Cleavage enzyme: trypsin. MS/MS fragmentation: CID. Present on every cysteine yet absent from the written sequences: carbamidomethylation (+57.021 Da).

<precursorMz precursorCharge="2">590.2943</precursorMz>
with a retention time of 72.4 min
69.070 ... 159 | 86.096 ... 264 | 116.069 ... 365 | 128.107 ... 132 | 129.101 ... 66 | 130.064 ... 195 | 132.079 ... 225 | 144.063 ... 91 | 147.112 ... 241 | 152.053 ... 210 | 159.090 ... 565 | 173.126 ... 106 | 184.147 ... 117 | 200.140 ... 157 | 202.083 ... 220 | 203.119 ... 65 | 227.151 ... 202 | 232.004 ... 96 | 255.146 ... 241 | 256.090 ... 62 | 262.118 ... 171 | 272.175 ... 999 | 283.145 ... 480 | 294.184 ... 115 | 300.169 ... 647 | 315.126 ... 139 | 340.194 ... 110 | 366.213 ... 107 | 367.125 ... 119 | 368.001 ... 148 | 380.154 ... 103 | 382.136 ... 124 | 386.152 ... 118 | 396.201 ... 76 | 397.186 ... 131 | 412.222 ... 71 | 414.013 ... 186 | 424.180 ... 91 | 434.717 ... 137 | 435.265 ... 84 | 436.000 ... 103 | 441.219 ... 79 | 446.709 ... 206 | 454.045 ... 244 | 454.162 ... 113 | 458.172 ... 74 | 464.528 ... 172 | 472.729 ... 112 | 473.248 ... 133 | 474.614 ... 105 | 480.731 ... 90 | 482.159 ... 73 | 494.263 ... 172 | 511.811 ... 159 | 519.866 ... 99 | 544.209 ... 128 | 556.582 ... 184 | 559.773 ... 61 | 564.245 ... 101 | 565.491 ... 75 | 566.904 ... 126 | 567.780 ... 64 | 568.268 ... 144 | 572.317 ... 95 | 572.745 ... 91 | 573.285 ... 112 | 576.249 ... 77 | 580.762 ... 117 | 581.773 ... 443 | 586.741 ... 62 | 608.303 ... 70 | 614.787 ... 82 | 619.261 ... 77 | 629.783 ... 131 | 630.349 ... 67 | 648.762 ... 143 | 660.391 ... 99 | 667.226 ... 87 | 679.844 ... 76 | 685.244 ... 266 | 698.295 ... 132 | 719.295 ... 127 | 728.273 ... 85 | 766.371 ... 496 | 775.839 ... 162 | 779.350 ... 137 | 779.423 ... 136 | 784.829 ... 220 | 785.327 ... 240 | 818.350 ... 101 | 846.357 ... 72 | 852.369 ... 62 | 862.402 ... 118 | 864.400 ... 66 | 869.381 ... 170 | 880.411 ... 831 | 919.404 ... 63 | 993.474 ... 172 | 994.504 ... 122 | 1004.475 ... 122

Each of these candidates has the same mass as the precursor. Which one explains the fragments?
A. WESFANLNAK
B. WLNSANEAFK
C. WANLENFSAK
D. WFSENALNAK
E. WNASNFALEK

B, peptide WLNSANEAFK.

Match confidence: 0.99
Peak assignments:
immonium L/I: 86.096
y1-H2O: 129.101
y1: 147.112
immonium W: 159.090
a2: 272.175
y2: 294.184
b2: 300.169
b3-H2O: 396.201
b3-NH3: 397.186
y4: 494.263
precursor-NH3²⁺: 581.773
y5: 608.303
y7: 766.371
y8-H2O: 862.402
b8-NH3: 869.381
y8: 880.411